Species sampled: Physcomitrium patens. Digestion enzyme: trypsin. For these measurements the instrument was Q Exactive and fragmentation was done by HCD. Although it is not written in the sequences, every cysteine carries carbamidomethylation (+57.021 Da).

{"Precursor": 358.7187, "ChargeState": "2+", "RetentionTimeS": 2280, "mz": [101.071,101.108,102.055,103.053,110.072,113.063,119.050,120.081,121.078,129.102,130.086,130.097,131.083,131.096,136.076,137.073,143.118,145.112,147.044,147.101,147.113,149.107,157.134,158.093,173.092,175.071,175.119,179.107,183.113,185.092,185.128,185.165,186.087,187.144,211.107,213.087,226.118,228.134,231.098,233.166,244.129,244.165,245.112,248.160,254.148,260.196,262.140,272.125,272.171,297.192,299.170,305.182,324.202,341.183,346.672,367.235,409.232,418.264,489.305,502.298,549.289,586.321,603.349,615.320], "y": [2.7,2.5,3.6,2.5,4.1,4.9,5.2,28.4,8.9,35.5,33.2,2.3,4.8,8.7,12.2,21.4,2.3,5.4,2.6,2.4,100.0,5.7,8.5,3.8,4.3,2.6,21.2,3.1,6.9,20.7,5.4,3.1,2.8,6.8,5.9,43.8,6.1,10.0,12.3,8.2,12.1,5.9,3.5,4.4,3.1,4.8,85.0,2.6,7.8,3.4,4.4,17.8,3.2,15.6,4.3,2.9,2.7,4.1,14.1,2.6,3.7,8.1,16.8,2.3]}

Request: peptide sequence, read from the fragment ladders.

Precursor at m/z 358.7187 and 2+, hence neutral mass 715.423 Da.

The y-ion series, read from the C-terminus, with a start of 19.018 (water plus a proton):
y1 147.113: +128.095 = K
y2 248.160: +101.047 = T
y3 305.182: +57.022 = G
y4 418.264: +113.082 = L/I
y5 489.305: +71.041 = A
y6 603.349: +114.044 = N
Difference between MH+ and the last y ion: 113.08 = L/I

Start at 1.007 (a proton) and follow the b series from the N-terminus:
b2 228.134: +227.127 = a gap that fits A + R, or L/I + N, or Q + V (order open)
b3 299.170: +71.036 = A

The peptide assignment is LNAIGTK, for which the calculated mass is 715.423 Da. Caveat: nothing in these steps tells L from I.

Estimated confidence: 99%
Identified fragments: 101.11 (immonium K); 129.10 (y1-H2O); 130.09 (y1-NH3); 147.11 (y1); 211.11 (b2-NH3); 228.13 (b2); 248.16 (y2); 299.17 (b3); 305.18 (y3); 418.26 (y4); 489.31 (y5); 586.32 (y6-NH3); 603.35 (y6)